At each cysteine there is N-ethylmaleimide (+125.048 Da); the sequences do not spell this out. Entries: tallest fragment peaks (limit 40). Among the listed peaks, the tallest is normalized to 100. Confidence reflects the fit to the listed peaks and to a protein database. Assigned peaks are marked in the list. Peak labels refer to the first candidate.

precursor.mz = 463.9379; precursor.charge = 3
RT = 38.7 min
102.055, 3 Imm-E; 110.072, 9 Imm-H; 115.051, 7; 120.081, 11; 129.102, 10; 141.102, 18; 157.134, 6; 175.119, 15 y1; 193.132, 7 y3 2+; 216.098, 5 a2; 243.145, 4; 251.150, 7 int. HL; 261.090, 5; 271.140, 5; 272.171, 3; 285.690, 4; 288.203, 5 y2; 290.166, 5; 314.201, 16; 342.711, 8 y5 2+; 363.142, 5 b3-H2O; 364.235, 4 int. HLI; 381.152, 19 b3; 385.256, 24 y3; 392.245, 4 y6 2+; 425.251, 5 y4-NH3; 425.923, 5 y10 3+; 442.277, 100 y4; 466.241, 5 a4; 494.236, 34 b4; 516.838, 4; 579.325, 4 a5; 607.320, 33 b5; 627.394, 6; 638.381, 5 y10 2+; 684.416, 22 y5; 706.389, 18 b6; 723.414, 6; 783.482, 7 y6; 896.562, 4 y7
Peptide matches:
  NEHLIVK[+114.0429]GPIR (confident, 99%)
PTMs: a diglycine remnant of ubiquitin on K7 | Molecular formula: C61H104N20O17 | Monoisotopic mass: 1388.7888 Da | Error: +2.2 ppm | Cleavages seen: 9 of 10 | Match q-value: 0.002 | Source protein: Small ribosomal subunit protein uS10 (rps-20, Q8WQA8) | Taxon: Caenorhabditis elegans | Observed mass: 1388.792 Da | Order not fixed by the main ion series: E2-H3

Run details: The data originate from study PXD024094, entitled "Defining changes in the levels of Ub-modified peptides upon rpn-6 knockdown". Species of origin: Caenorhabditis elegans. Experimental condition: material: whole worms; genotype: wild type; time: day 5 of adulthood; extract: diGly (K-ε-GG) peptide enrichment; treatment: rpn-6 RNAi. The digest was prepared with trypsin. Precursors were fragmented using HCD; instrument: Q Exactive HF.